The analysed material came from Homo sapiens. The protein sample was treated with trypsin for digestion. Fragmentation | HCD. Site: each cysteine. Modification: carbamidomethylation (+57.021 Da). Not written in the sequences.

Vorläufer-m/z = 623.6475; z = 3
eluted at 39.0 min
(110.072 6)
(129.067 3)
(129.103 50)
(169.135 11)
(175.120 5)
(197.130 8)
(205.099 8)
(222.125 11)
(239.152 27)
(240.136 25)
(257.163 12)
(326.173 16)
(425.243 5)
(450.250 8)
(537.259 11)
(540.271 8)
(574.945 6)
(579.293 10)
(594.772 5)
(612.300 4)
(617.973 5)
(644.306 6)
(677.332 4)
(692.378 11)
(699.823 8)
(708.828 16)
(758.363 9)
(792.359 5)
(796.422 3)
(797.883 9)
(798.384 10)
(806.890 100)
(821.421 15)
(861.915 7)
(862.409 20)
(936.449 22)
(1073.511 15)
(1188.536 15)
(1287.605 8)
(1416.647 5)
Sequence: KQPVEVDHDQ[Deamidated]LEQFR
Estimated probability: 99%
Other possibilities: none close
Modifications: deamidation on Q10
Elemental formula: C81H125N23O28
Monoisotopic mass: 1867.9064 Da
Mass error: +7.6 ppm
Explained intensity: 84%
Backbone bonds with an ion: 12 of 14
Protein's organism: Homo sapiens
Observed mass: 1867.921 Da
Order not shown by the fragments: K1-Q2, Q13-F14
Peak identities:
  110.072 H immonium
  169.135 internal-PV-28
  175.120 y1
  197.130 internal-PV
  239.152 b2-18
  240.136 b2-17
  257.163 b2
  326.173 internal-PVE
  425.243 internal-PVEV
  450.250 y3
  537.259 y8(2+)
  540.271 internal-PVEVD
  579.293 y4
  594.772 y9(2+)
  617.973 precursor-17(3+)
  644.306 y10(2+)
  677.332 internal-PVEVDH
  692.378 y5
  699.823 y11-18(2+)
  708.828 y11(2+)
  758.363 y12(2+)
  796.422 b7
  797.883 y13-18(2+)
  798.384 y13-17(2+)
  806.890 y13(2+)
  821.421 y6
  861.915 y14-18(2+)
  862.409 y14-17(2+)
  936.449 y7
  1073.511 y8
  1188.536 y9
  1287.605 y10
  1416.647 y11